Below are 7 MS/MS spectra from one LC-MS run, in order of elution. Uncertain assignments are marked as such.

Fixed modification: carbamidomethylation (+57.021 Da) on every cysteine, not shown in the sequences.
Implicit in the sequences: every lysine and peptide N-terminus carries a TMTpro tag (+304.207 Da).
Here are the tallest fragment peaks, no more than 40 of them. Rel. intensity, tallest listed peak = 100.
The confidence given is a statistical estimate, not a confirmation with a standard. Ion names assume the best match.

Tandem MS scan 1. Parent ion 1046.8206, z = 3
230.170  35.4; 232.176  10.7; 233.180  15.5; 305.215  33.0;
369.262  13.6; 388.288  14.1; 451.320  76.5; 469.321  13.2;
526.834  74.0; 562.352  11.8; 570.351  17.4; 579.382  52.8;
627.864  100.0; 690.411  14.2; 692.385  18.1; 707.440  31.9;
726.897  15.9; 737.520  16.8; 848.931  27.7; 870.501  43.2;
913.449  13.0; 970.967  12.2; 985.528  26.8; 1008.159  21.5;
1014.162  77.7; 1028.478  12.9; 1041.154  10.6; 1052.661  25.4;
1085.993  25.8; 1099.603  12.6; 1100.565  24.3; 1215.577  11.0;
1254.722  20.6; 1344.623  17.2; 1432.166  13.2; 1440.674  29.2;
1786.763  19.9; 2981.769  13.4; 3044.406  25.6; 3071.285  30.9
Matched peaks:
- y1+ +K, 451.320
- y2+ +Q, 579.382
- y3+ +Q, 707.440
- y4+ +Y, 870.501
- y5+ +D, 985.528
- y6+ +D, 1100.565
- y7+ +D, 1215.577
- y8+ +E, 1344.623
- b1+ +K, 737.520
- b1++, 369.262
- b3++ +SL, 469.321
- b4+ +D, 1052.661
- b4++, 526.834
- b5++ +S, 570.351
- b6+ +D, 1254.722
- b6++, 627.864
- b7++ +E, 692.385
- y2-NH3+, 562.352
- y3-NH3+, 690.411
- y12-H3PO4+, 1786.763
- b8-H3PO4++, 726.897
- b10-H3PO4++, 848.931
- b11-H3PO4++, 913.449
- b12-H3PO4++, 970.967
- b13-H3PO4++, 1028.478
- b14-H3PO4++, 1085.993
- precursor-H3PO4+++, 1014.162
- precursor-NH3+++, 1041.154
- intact tag, 305.215
Hits:
#1 KSLDSDES(+79.97)EDEDDDYQQK, 99%
Precursor error: +0.5 ppm; Matched intensity: 79%; Observed mass: 3137.440 Da

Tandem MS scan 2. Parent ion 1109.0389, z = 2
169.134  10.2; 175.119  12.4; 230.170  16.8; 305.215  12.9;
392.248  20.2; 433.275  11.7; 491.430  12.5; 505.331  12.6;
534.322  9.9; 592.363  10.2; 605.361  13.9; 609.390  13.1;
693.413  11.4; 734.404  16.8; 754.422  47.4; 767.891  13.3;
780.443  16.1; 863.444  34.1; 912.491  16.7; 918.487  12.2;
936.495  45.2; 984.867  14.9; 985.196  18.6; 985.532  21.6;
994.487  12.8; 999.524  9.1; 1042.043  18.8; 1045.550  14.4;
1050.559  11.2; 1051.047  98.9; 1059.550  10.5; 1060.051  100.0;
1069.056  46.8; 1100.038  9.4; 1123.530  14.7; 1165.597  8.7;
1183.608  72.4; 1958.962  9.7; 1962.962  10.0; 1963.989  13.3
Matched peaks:
- y1+ +R, 175.119
- y8+, 754.422
- y10+ +GT, 912.491
- y11+ +S, 999.524
- y13+ +PS, 1183.608
- b1+ +S, 392.248
- b2+ +L, 505.331
- b3+ +S, 592.363
- b4+ +T, 693.413
- b5+ +S, 780.443
- y13-H2O+, 1165.597
- b7-H3PO4+, 936.495
- precursor-H3PO4++, 1060.051
- precursor-H2O++, 1100.038
- intact tag, 305.215
Hits:
#1 SLSTSSS(+79.97)PSSGTPGPSGLAR, 80%
#2 SLSTSS(+79.97)SPSSGTPGPSGLAR, 15%
Same sequence; the site is what is uncertain.
Observed mass: 2216.063 Da

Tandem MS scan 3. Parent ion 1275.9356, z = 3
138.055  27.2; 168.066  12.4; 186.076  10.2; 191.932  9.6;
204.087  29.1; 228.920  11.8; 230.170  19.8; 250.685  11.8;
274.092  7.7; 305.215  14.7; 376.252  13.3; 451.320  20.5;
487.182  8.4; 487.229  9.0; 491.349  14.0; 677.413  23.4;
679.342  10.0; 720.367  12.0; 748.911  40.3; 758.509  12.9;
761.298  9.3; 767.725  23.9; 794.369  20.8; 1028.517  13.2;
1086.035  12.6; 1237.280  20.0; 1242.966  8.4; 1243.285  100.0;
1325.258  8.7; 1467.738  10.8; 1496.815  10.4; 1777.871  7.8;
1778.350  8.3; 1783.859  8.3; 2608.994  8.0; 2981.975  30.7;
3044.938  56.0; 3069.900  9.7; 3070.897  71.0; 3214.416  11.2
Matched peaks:
- y1+ +K, 451.320
- y12+, 1496.815
- y12++, 748.911
- y17++, 1028.517
- y18++ +D, 1086.035
- b1+ +A, 376.252
- b4+ +MGD, 679.342
- b5+ +D, 794.369
- y22-H3PO4++, 1467.738
- precursor-H3PO4+++, 1243.285
- intact tag, 305.215
Hits:
#1 AMGDDKS(+79.97)FDDEESVDGNRPSSAASAFK, 90%
Precursor error: -4.5 ppm; Matched intensity: 35%; Observed mass: 3824.785 Da

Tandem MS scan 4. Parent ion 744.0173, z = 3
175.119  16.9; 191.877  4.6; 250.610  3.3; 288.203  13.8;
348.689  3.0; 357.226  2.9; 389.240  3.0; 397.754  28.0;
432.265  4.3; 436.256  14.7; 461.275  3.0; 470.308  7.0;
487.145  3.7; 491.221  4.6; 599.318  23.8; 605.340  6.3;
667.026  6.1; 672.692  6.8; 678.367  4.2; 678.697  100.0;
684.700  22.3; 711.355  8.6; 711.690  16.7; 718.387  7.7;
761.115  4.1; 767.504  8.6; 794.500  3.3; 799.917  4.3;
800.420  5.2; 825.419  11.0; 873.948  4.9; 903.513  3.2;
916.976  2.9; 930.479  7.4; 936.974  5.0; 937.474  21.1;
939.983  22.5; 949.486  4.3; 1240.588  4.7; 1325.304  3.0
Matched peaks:
- y1+ +R, 175.119
- y2+ +L, 288.203
- b1+ +M, 436.256
- b2+ +Y, 599.318
- b4+ +PE, 825.419
- y3-H3PO4+, 357.226
- y4-H3PO4+, 470.308
- y7-H3PO4+, 794.500
- y7-H3PO4++, 397.754
- b3-H2O+, 678.367
- b9-H3PO4+, 1240.588
- precursor-H3PO4+++, 711.355
- precursor-H3PO4+++ M+1, 711.690
Hits:
#1 MYPESTTGS(+79.97)PARLS(+79.97)LR, 75%
#2 MYPES(+79.97)TTGSPARLS(+79.97)LR, 10%
#3 MYPEST(+79.97)TGSPARLS(+79.97)LR, 5%
Same sequence; the site is what is uncertain.
Observed mass: 2229.030 Da

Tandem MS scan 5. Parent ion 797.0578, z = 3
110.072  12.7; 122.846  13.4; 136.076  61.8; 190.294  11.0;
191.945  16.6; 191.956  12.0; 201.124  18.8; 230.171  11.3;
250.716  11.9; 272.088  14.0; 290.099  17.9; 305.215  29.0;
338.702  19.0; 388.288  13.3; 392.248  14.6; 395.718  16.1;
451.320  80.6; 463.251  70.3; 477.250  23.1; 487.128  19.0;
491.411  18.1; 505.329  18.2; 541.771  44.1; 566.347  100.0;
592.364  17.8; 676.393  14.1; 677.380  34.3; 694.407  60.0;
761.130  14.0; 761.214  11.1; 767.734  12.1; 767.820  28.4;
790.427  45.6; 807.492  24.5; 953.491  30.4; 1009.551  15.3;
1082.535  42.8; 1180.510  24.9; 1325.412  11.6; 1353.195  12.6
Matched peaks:
- y1+ +K, 451.320
- y2+ +D, 566.347
- y3+ +Q, 694.407
- y4+ +L, 807.492
- y6+ +SD, 1009.551
- b1+ +S, 392.248
- b2+ +L, 505.329
- b3+ +S, 592.364
- b7+, 1180.510
- y3-H2O+, 676.393
- y3-NH3+, 677.380
- y3-H2O++, 338.702
- b5-H3PO4+, 790.427
- b6-H3PO4+, 953.491
- b7-H3PO4+, 1082.535
- internal-LS, 201.124
- internal-SSD-H2O, 272.088
- internal-SSD, 290.099
- immonium Y, 136.076
- intact tag, 305.215
Hits:
#1 SLSES(+79.97)YELSSDLQDK, 95%
Precursor error: -3.3 ppm; Matched intensity: 64%; Observed mass: 2388.152 Da

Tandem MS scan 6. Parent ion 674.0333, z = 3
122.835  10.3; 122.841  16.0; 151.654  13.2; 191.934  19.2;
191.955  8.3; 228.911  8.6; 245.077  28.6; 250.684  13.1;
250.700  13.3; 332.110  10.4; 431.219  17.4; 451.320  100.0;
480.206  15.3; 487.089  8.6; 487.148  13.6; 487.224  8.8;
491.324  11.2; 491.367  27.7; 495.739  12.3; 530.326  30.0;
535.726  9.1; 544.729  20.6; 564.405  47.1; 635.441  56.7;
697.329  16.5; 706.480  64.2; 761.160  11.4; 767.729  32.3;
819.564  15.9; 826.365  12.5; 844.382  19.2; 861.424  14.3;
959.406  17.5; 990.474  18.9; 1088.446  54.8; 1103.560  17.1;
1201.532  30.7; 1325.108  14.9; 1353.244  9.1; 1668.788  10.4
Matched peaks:
- y1+ +K, 451.320
- y2+ +I, 564.405
- y3+ +A, 635.441
- y4+ +A, 706.480
- y5+ +I, 819.564
- b5+, 844.382
- b6+ +D, 959.406
- b7+ +E, 1088.446
- b8+ +L, 1201.532
- b3-H3PO4+, 530.326
- b4-H2O+, 697.329
- b5-H2O+, 826.365
- b6-H3PO4+, 861.424
- b7-H3PO4+, 990.474
- b8-H3PO4+, 1103.560
- internal-ED, 245.077
- internal-SED, 332.110
Hits:
#1 GS(+79.97)VSEDELIAAIK, 98%
Precursor error: -0.3 ppm; Matched intensity: 63%; Observed mass: 2019.078 Da

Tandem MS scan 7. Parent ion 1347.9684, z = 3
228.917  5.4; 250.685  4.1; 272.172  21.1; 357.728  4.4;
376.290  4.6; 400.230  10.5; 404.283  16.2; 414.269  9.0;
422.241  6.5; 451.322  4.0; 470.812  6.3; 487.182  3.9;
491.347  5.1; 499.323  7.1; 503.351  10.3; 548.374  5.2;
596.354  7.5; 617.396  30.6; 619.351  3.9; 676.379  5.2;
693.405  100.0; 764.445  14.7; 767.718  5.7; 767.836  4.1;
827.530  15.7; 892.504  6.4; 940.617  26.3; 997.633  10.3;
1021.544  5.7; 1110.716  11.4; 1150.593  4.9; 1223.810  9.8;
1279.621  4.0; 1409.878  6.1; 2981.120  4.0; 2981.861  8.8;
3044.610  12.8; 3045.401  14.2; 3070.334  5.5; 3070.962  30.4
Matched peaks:
- y2+ +PR, 272.172
- y3+ +Q, 400.230
- y5+ +PV, 596.354
- y6+ +P, 693.405
- y7+ +A, 764.445
- y8+ +Q, 892.504
- y9+ +E, 1021.544
- y10+ +E, 1150.593
- y11+ +E, 1279.621
- b1+ +V, 404.283
- b2+ +V, 503.351
- b3+ +N, 617.396
- b5+ +PL, 827.530
- b6+ +I, 940.617
- b7+ +G, 997.633
- b8+ +L, 1110.716
- b9+ +L, 1223.810
- b11+ +GE, 1409.878
- y6-NH3+, 676.379
- a1+, 376.290
- internal-PPVQ, 422.241
Hits:
#1 VVNPLIGLLGEYGGDS(+79.97)DYEEEEEEEQAPPVQPR, 50%
#2 VVNPLIGLLGEYGGDSDY(+79.97)EEEEEEEQAPPVQPR, 25%
#3 VVNPLIGLLGEY(+79.97)GGDSDYEEEEEEEQAPPVQPR, 20%
Same sequence; the site is what is uncertain.
Observed mass: 4040.883 Da

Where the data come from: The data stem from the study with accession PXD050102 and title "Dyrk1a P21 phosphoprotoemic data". The sample analysed here came from Mus musculus. Experimental condition: material: whole brain; time: postnatal day 21; extract: phosphopeptide immunoaffinity enrichment. Digestion protease: trypsin. Precursors were fragmented using HCD; instrument: Orbitrap Fusion.